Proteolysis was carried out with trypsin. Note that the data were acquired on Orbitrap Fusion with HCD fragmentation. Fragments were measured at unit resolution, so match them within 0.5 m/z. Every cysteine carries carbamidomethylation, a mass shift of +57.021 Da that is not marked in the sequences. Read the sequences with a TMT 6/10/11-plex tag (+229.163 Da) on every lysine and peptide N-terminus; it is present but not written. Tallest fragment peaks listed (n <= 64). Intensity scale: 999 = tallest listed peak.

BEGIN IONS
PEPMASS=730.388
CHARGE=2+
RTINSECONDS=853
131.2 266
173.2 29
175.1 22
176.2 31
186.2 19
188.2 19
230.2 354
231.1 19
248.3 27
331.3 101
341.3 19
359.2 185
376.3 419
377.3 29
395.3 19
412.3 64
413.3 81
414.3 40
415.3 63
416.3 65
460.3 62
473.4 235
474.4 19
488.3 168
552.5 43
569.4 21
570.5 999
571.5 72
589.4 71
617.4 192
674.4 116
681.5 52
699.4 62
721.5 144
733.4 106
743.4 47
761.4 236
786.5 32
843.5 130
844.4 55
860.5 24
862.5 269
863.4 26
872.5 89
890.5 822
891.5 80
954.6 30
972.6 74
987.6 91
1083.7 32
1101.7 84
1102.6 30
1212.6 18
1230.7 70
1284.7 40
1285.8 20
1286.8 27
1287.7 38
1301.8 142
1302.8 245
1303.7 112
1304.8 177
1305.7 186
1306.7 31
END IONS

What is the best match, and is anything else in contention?
EEEGSEPPK [99%]

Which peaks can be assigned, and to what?
a1: 331.3
b1: 359.2
y1: 376.3
y1 M+1: 377.3
y6-H2O^2: 413.3
a2: 460.3
y2: 473.4
y2 M+1: 474.4
b2: 488.3
y3-H2O: 552.5
y3: 570.5
y3 M+1: 571.5
a3: 589.4
b3: 617.4
b4: 674.4
y4-H2O: 681.5
y4: 699.4
p-H2O^2: 721.5
a5: 733.4
b5-H2O: 743.4
b5: 761.4
y5: 786.5
y6: 843.5
y6 M+1: 844.4
a6: 862.5
b6-H2O: 872.5
b6: 890.5
b6 M+1: 891.5
y7-H2O: 954.6
y7: 972.6
b7: 987.6
y8-H2O: 1083.7
y8: 1101.7
y8 M+1: 1102.6